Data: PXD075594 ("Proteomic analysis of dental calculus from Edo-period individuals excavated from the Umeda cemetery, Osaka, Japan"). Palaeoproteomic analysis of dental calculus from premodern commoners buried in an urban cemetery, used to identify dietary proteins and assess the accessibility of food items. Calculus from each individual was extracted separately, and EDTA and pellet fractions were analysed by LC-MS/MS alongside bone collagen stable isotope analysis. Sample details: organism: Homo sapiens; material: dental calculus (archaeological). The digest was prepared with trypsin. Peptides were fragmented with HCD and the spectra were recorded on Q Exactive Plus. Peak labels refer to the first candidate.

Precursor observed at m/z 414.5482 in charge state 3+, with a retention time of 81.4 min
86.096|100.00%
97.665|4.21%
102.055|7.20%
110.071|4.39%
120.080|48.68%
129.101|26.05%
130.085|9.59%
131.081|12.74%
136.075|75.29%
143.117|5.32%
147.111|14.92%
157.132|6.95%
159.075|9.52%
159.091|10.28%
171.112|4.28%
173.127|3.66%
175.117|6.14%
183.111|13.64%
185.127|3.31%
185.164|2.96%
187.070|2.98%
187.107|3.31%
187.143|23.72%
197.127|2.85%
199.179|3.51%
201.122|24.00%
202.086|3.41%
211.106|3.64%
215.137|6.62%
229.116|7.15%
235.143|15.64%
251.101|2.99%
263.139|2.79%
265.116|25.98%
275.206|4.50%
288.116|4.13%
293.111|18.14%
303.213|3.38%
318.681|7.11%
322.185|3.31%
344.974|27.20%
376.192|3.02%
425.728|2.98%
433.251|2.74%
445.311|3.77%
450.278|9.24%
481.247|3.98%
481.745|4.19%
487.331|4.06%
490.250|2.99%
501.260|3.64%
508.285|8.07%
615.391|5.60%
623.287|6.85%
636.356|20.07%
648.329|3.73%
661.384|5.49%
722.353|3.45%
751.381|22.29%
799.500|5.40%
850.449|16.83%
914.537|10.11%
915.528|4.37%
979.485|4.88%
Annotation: {"y1+": 147.11, "y2+": 303.21, "y3+": 450.28, "y4+": 636.36, "y4++": 318.68, "y5+": 751.38, "y5++": 376.19, "y6+": 850.45, "y6++": 425.73, "y7+": 979.49, "y7++": 490.25, "b2+": 263.14, "y1-H2O+": 129.10, "y1-NH3+": 130.09, "y3-NH3+": 433.25, "a2+": 235.14, "immonium F": 120.08, "immonium Y": 136.08, "immonium W": 159.09}
Suggested sequence: VYQ(deam)VN(deam)WFRK
Certainty: firm, 99%
Also possible: none in contention
Modified residues: deamidation on Q3 and deamidation on N5
Molecular formula: C60H84N14O15
Calculated monoisotopic mass: 1240.6241 Da
Matched intensity: 41%
Bond coverage: 7 of 8
Measured neutral mass: 1240.623 Da
Order not fixed by the main ion series: V1-Y2